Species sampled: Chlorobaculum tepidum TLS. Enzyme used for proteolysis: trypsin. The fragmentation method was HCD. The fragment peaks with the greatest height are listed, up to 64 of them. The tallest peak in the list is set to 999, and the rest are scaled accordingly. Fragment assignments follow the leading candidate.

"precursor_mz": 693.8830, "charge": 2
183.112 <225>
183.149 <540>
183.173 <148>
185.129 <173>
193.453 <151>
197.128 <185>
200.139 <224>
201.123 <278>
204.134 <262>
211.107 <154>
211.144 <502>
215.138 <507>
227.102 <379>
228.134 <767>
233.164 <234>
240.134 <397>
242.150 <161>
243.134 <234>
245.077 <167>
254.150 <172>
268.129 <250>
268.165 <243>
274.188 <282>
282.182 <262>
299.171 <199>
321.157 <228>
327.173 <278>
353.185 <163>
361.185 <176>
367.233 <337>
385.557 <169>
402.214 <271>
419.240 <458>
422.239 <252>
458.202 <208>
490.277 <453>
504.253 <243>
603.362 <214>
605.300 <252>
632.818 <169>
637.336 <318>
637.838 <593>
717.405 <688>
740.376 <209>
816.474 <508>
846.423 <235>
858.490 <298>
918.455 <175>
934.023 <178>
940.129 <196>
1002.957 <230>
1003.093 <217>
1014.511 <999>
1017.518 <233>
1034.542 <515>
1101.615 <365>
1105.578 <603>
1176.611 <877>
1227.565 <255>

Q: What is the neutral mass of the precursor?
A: Neutral mass = 2 × (m/z − 1.00728) = 1385.751 Da.

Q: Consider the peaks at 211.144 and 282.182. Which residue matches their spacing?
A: The two peaks differ by 71.038; this matches alanine (A), residue mass 71.037.

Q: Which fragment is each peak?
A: 183.15 = a2 | 211.14 = b2 | 240.13 = PAA internal | 282.18 = b3 | 299.17 = NIA internal | 402.21 = y3-17 | 419.24 = y3 | 458.20 = PAAW(diox) internal | 490.28 = y4 | 603.36 = y5 | 637.34 = y11^2 | 717.41 = y6 | 816.47 = y7 | 1017.52 = y8-17 | 1034.54 = y8 | 1105.58 = y9 | 1176.61 = y10

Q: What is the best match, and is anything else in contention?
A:
1. LPAAW(diox)VNIAPFR - 90%

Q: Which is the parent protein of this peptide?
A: Light-independent protochlorophyllide reductase subunit B (bchB, Q9F715), residues 202 to 213.

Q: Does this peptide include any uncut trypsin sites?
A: Count: 0.

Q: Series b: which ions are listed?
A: b2 and b3.